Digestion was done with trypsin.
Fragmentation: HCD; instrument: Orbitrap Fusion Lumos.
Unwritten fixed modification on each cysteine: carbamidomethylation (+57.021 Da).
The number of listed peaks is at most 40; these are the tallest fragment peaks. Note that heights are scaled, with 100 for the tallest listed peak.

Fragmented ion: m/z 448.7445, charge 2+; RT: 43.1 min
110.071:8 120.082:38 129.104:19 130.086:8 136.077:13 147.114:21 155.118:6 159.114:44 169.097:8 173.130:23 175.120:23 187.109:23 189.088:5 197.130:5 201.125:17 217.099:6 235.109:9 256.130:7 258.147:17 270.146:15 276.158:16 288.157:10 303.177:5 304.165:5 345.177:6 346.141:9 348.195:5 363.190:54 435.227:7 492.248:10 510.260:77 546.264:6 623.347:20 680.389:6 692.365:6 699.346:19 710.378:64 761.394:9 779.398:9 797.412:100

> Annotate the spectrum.
147.11  y1 +K
276.16  y2 +E
363.19  y3 +S
510.26  y4 +F
623.35  y5 +I
710.38  y6 +S
797.41  y7 +S
187.11  b2 +VS
129.10  y1-H2O
130.09  y1-NH3
258.15  y2-H2O
345.18  y3-H2O
492.25  y4-H2O
692.37  y6-H2O
779.40  y7-H2O
169.10  b2-H2O
256.13  b3-H2O
159.11  a2
173.13  int. SI-CO
201.13  int. SI
217.10  int. FS-H2O
235.11  int. FS
270.15  int. SSI-H2O
288.16  int. SSI
348.20  int. SIF
435.23  int. SSIF
120.08  immonium F

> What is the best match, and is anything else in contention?
VSSIFSEK, secure, 99%

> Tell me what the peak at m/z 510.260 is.
Identity of m/z 510.260: y4 - the last 4 residues (FSEK), charge 1+.